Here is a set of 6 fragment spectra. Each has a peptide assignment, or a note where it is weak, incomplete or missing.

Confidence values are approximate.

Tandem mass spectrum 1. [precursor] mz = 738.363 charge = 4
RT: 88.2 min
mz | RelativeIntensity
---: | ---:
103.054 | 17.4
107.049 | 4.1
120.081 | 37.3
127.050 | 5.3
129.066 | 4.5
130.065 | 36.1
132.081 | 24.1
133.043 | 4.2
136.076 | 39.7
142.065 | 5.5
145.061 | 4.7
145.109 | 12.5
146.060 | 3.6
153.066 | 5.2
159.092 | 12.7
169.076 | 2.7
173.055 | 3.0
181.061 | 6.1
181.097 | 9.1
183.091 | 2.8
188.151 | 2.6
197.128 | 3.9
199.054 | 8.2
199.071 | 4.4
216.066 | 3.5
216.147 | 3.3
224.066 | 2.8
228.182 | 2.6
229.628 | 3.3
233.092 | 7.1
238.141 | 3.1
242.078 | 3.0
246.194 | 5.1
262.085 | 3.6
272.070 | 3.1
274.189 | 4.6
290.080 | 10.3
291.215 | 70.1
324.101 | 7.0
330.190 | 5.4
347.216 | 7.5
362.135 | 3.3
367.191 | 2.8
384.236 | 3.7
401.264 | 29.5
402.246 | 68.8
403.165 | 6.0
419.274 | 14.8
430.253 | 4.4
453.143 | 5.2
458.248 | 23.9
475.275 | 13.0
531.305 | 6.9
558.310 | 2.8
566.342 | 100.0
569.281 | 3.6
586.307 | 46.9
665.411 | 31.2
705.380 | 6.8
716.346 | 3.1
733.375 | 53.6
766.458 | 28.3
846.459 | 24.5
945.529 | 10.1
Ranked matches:
1. (itraq4)-ANQQFLVYC(cam)EIDGSGN(deam)GWTVFQK(itraq4) (prob. 0.85)
Ion assignments: 566.342 is y3, 291.215 is y1, 402.246 is y2-NH3, 733.375 is b5, 586.307 is b4, 136.076 is immonium Y, 120.081 is immonium F, 665.411 is y4, 401.264 is y2-H2O, 766.458 is y5, 846.459 is b6, 458.248 is b3, 419.274 is y2, 159.092 is immonium W, 145.109 is cleaved tag, 290.080 is internal C(cam)E, 945.529 is b7, 324.101 is internal YC(cam), 705.380 is a5, 403.165 is internal C(cam)EI, 330.190 is b2, 127.050 is internal GS-H2O, 453.143 is internal YC(cam)E, 145.061 is internal GS, 274.189 is y1-NH3, 430.253 is a3, 133.043 is immonium C(cam), 262.085 is internal C(cam)E-CO, 569.281 is b4-NH3, 216.147 is b1, 716.346 is b5-NH3, 272.070 is internal C(cam)E-H2O, 173.055 is internal DG, 558.310 is a4, 188.151 is a1

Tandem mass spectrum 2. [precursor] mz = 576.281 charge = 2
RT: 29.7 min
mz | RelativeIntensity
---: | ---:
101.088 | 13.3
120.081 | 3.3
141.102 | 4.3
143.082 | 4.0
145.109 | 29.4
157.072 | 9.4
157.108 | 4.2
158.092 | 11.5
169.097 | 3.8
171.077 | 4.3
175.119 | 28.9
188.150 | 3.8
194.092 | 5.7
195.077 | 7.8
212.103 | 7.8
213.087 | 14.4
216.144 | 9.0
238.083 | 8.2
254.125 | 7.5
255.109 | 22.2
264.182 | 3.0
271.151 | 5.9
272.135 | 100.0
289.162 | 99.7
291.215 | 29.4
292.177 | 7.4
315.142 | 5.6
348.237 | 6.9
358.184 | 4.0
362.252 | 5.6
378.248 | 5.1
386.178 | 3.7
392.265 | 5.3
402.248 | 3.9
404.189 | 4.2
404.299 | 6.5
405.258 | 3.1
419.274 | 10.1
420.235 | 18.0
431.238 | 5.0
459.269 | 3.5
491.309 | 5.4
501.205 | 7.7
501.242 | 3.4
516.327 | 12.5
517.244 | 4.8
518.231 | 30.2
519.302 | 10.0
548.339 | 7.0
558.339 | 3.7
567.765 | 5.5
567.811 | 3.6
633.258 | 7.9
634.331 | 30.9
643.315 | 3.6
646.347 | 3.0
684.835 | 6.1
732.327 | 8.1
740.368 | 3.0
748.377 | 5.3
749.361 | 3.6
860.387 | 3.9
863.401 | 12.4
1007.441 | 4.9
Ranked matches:
1. (itraq4)-FQVDNN(deam)NR (prob. 0.99)
Ion assignments: 272.135 is y2-NH3, 289.162 is y2, 634.331 is b4, 518.231 is y4, 145.109 is cleaved tag, 175.119 is y1, 420.235 is b2, 863.401 is b6, 158.092 is y1-NH3, 519.302 is b3, 732.327 is y6, 633.258 is y5, 501.205 is y4-NH3, 292.177 is b1, 271.151 is y2-H2O, 567.765 is prec-NH3²⁺, 491.309 is a3, 748.377 is b5, 404.189 is y3, 157.108 is y1-H2O, 860.387 is y7, 386.178 is y3-H2O, 120.081 is immonium F, 264.182 is a1

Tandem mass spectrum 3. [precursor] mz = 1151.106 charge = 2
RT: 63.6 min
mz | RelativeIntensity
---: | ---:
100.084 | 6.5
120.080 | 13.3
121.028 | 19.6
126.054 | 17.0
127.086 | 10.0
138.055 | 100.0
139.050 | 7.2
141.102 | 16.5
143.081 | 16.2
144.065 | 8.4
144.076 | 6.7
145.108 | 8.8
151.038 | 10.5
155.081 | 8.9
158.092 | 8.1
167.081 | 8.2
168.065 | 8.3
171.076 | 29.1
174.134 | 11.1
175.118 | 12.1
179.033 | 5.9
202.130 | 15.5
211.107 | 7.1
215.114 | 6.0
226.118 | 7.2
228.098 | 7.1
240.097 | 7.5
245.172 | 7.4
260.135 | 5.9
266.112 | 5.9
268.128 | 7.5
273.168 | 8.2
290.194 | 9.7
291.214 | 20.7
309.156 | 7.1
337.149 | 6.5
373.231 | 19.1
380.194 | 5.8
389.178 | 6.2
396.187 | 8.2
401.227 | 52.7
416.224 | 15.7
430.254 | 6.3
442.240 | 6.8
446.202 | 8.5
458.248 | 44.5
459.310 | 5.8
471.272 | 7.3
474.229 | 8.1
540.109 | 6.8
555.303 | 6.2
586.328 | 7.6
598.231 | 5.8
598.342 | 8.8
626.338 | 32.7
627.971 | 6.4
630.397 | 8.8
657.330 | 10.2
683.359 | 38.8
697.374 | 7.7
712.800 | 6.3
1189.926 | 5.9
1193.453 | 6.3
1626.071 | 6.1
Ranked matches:
1. (itraq4)-GAQGPAGPAGPP(ox)GLIGEQGISGPR (prob. 0.35)
Ion assignments: 401.227 is b3, 458.248 is b4, 683.359 is b7, 626.338 is b6, 373.231 is a3, 416.224 is y4, 202.130 is b1, 175.118 is y1, 174.134 is a1, 145.108 is cleaved tag, 598.342 is a6, 273.168 is b2, 158.092 is y1-NH3, 697.374 is y14²⁺, 586.328 is y6, 268.128 is internal GPP(ox), 245.172 is a2, 226.118 is internal GPA, 430.254 is a4, 555.303 is b5

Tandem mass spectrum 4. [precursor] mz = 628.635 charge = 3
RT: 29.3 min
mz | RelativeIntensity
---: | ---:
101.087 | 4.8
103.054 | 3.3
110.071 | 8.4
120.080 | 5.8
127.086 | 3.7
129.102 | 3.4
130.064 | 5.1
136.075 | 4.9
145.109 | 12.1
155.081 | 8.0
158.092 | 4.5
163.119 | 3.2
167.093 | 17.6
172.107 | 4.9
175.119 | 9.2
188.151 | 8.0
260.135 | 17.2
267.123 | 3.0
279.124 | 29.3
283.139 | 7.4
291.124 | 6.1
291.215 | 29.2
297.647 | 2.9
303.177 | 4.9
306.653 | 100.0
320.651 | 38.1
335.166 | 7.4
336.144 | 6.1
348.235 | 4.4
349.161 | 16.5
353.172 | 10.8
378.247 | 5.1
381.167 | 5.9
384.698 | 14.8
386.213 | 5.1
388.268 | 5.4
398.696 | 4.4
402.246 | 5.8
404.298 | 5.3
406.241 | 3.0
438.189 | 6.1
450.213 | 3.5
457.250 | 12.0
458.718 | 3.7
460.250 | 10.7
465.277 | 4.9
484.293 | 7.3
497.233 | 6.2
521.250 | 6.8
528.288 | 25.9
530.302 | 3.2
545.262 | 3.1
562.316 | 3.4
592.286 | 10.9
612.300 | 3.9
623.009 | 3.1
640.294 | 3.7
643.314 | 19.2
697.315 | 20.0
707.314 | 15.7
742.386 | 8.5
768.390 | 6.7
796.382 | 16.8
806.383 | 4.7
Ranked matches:
1. (itraq4)-DWH(cam)GVPGQVDAAM(ox)AGR (prob. 0.75)
Ion assignments: 320.651 is b3²⁺, 528.288 is y6-CH4SO, 697.315 is b4, 643.314 is y7-CH4SO, 260.135 is b1, 796.382 is b5, 349.161 is b4²⁺, 707.314 is y7, 145.109 is cleaved tag, 457.250 is y5-CH4SO, 592.286 is y6, 175.119 is y1, 742.386 is y8-CH4SO, 110.071 is immonium H, 283.139 is internal PGQ, 521.250 is y5, 768.390 is a5, 497.233 is internal PGQVD, 438.189 is internal WH(cam)G, 386.213 is y4-CH4SO, 303.177 is y3, 806.383 is y8, 158.092 is y1-NH3, 398.696 is b5²⁺, 612.300 is a3, 458.718 is y9-H2O²⁺, 640.294 is b3, 450.213 is y4

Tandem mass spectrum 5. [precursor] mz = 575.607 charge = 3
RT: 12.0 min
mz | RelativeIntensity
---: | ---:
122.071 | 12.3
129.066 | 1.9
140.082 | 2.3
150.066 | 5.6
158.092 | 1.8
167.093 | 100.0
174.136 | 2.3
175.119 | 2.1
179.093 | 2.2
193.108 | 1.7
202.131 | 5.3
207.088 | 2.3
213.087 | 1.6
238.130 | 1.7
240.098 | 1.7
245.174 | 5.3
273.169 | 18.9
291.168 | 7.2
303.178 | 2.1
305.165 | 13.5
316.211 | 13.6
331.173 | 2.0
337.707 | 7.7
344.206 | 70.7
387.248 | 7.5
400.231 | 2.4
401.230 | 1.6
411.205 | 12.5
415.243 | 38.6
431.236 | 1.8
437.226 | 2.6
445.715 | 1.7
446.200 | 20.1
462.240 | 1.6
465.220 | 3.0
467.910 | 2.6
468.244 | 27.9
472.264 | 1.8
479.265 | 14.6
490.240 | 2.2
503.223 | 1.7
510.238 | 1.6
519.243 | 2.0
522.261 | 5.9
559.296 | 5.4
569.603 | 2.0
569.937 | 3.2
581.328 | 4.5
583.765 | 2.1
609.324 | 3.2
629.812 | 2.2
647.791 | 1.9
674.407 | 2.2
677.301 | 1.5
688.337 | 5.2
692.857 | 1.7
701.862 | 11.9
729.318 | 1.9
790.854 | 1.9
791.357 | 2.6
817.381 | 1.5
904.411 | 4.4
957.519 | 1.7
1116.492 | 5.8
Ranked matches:
1. (itraq4)-GAAAH(cam)PDSEEQQQR (prob. 0.75)
Ion assignments: 344.206 is b3, 415.243 is b4, 273.169 is b2, 316.211 is a3, 305.165 is b5²⁺, 411.205 is b7²⁺, 387.248 is a4, 1116.492 is y9, 559.296 is y4, 245.174 is a2, 202.131 is b1, 688.337 is y5, 581.328 is a5, 904.411 is y7, 569.937 is prec-NH3³⁺, 609.324 is b5, 174.136 is a1, 303.178 is y2, 175.119 is y1, 583.765 is b10²⁺, 569.603 is prec-H2O³⁺, 519.243 is b9²⁺, 647.791 is b11²⁺, 158.092 is y1-NH3, 431.236 is y3, 445.715 is b8-H2O²⁺, 213.087 is internal PD, 510.238 is b9-H2O²⁺, 817.381 is y6

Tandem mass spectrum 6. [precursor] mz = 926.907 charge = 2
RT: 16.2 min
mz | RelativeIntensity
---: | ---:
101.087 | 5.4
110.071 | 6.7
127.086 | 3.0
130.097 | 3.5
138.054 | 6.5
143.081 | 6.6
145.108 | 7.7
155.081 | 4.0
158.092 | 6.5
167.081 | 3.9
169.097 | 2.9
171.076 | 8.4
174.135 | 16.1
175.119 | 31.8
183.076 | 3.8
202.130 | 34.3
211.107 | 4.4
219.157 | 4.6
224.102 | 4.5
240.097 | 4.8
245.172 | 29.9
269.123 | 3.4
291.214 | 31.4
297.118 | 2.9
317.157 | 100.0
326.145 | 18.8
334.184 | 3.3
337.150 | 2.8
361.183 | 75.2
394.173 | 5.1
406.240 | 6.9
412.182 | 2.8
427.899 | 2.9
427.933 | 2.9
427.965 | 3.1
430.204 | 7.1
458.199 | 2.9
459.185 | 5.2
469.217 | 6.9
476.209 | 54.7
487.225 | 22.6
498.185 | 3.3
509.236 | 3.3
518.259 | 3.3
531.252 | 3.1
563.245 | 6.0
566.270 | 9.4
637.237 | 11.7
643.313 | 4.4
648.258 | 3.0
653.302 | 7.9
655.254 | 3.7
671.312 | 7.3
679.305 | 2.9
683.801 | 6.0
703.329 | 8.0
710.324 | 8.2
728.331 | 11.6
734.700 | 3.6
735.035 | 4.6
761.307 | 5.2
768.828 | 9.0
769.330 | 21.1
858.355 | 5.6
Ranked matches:
1. (itraq4)-GDP(ox)GPSGPP(ox)GPP(ox)GDDGER (prob. 0.70)
Ion assignments: 317.157 is b2, 361.183 is y3, 476.209 is y4, 202.130 is b1, 175.119 is y1, 487.225 is b4, 174.135 is a1, 728.331 is b7, 566.270 is b5-H2O, 768.828 is y16²⁺, 171.076 is internal P(ox)G, 710.324 is b7-H2O, 653.302 is b6-H2O, 145.108 is cleaved tag, 671.312 is b6, 430.204 is b3, 469.217 is b4-H2O, 143.081 is internal P(ox)G-CO, 158.092 is y1-NH3, 683.801 is y14²⁺, 563.245 is y11²⁺, 858.355 is y8, 459.185 is y4-NH3, 761.307 is y7, 211.107 is internal PP(ox), 643.313 is a6, 155.081 is internal GP, 498.185 is internal PP(ox)GDD, 509.236 is internal P(ox)GPSGP, 127.086 is internal GP-CO, 648.258 is y6, 458.199 is y4-H2O, 412.182 is internal P(ox)GPSG

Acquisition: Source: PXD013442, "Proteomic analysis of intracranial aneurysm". Source organism: Homo sapiens. Conditions of this sample: material: brain vessel tissue; groups in itraq mix: control and three intracranial aneurysm subgroups (pooled). For digestion, trypsin was used. Mass spectrometer LTQ Orbitrap, fragmentation HCD.